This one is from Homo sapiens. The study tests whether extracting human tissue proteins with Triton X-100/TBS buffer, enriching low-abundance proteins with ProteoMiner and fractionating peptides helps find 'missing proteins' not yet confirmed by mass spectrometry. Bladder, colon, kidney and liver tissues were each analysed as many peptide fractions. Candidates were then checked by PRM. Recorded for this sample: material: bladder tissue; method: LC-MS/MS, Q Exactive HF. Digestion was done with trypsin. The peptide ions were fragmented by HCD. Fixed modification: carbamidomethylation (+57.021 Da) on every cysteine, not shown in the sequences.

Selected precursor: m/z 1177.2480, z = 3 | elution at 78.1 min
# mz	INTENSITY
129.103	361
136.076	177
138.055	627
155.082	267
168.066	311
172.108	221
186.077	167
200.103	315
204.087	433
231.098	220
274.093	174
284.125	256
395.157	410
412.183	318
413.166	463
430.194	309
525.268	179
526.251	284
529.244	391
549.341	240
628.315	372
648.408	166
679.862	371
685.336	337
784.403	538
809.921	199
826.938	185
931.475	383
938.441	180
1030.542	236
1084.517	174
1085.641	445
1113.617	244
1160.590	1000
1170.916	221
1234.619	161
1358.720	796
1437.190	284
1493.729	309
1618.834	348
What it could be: {"QATEILNEYFYSHLSNPYPSEEAKEELAKK isolated at M+1": "weak, 60%"}
Precursor neutral mass: 3528.722 Da (M+1 peak)
Annotation: 129.103 [y1-H2O]; 136.076 [immonium Y]; 172.108 [a2]; 200.103 [b2]; 231.098 [TE internal]; 284.125 [b3-NH3]; 412.183 [b4-H2O]; 413.166 [b4-NH3]; 430.194 [b4]; 525.268 [b5-H2O]; 526.251 [b5-NH3]; 679.862 [y12^2+]; 809.921 [y14^2+]; 1170.916 [precursor-H2O^3+]; 1358.720 [y12]; 1437.190 [y24^2+]; 1493.729 [y25^2+]; 1618.834 [y14]